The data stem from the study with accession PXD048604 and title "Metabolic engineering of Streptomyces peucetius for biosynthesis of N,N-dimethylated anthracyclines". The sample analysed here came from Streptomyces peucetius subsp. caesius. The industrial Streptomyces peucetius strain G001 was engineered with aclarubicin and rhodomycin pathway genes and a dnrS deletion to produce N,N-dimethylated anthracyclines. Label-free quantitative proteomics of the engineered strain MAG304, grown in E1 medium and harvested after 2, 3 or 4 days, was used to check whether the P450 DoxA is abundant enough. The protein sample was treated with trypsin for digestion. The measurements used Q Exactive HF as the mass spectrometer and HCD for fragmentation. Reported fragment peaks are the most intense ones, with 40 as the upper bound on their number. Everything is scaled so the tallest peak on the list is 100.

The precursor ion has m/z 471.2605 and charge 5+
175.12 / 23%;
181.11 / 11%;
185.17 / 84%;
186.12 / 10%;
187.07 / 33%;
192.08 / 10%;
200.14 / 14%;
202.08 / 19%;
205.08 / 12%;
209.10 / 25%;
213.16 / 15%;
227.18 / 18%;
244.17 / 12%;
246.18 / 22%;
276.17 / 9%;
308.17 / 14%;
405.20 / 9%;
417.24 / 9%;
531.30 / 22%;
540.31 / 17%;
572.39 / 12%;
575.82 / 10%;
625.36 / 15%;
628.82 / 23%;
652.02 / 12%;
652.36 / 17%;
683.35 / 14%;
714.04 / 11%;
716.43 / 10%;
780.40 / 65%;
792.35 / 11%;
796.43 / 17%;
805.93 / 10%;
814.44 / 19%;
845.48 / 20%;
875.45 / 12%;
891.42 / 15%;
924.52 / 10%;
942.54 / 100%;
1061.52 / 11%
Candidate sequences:
* IVGETGGKDFVVAHPSADRGVLK: 90%
Theoretical neutral mass: 2351.2597 Da
Mass error: +2.7 ppm
Explained intensity: 58%
Neutral mass: 2351.266 Da
Marked peaks:
175.12 / 23% none;
181.11 / 11% int AH-CO;
185.17 / 84% a2;
186.12 / 10% int GK;
187.07 / 33% int GE;
192.08 / 10% none;
200.14 / 14% none;
202.08 / 19% none;
205.08 / 12% none;
209.10 / 25% int AH;
213.16 / 15% b2;
227.18 / 18% none;
244.17 / 12% none;
246.18 / 22% none;
276.17 / 9% none;
308.17 / 14% int VAH;
405.20 / 9% none;
417.24 / 9% y12(3+);
531.30 / 22% y10-H2O(2+);
540.31 / 17% y10(2+);
572.39 / 12% y5;
575.82 / 10% y11(2+);
625.36 / 15% y12(2+);
628.82 / 23% b13-NH3(2+);
652.02 / 12% y19(3+);
652.36 / 17% none;
683.35 / 14% none;
714.04 / 11% y21(3+);
716.43 / 10% none;
780.40 / 65% none;
792.35 / 11% none;
796.43 / 17% none;
805.93 / 10% y15(2+);
814.44 / 19% none;
845.48 / 20% y8;
875.45 / 12% none;
891.42 / 15% none;
924.52 / 10% y9-H2O;
942.54 / 100% y9;
1061.52 / 11% none